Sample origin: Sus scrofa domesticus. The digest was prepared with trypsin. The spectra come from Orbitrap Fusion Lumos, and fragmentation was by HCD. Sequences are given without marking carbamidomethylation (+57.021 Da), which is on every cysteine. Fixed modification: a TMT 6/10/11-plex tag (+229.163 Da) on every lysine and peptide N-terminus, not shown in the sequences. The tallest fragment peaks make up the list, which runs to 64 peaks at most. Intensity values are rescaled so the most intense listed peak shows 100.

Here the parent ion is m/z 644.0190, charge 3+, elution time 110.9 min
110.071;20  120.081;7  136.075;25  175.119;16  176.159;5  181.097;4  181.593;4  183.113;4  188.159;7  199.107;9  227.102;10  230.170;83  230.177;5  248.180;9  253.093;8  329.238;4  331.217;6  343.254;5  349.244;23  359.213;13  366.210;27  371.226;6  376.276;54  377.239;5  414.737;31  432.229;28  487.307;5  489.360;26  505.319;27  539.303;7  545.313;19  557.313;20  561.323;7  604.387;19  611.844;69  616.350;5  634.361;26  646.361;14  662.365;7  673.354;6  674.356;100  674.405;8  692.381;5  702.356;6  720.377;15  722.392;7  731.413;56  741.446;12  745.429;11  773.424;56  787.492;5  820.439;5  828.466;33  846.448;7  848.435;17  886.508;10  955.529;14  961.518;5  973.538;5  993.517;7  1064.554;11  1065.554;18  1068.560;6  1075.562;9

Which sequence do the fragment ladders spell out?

The neutral mass is 1929.035 Da for the 3+ precursor at m/z 644.0190.

The y ions, taken from the C-terminus, build up from water plus a proton (19.018):
y1 376.276: +357.258 = K(+229.16)
y2 505.319: +129.043 = E
y3 634.361: +129.042 = E
y4 731.413: +97.052 = P
y5 828.466: +97.053 = P
MH+ minus the last y ion: 1101.58 = an unassigned stretch

Here is the b series, read from the N-terminus and starting from a proton (1.007):
b2 432.229: +431.222 = perhaps A + M, or D + S, after taking off the terminal +229.16 (order unknown)
b3 545.313: +113.084 = L/I
b4 674.356: +129.043 = E
b5 773.424: +99.068 = V
b6 886.508: +113.084 = L/I
b7 973.538: +87.030 = S

Between the cleavages of b 973.538 and y 828.466, by the precursor mass: 129.05 = E

These singly charged ions give only part of the sequence: {431.222}LEVLSEPPEEK. Mass does not tell L from I, so L stands for either.

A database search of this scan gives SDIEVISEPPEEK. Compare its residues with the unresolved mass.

431.222 Da is (tmt)-SD, whose residues add up to 431.222.
Whole peptide: calculated 1929.035 Da, measured 1929.035.

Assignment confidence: 99%
Explained peaks:
y1: 376.276
y2: 505.319
y3: 634.361
y4: 731.413
y4²⁺: 366.210
y5: 828.466
y5²⁺: 414.737
b2: 432.229
b3: 545.313
b4: 674.356
b5: 773.424
b6: 886.508
b7: 973.538
y2-H2O: 487.307
y3-H2O: 616.350
b7-H2O: 955.529
a4: 646.361
a5: 745.429
internal EP-CO: 199.107
internal EP: 227.102
cleaved tag: 230.170
Further peaks fit a co-eluting peptide: EPTYQLNIHDIK, 3+, precursor 643.70. Ions: y2 489.360, b3 557.313, y3 604.387, b4 720.377, y4 741.446, b5 848.435, b6 961.518, b7 1075.562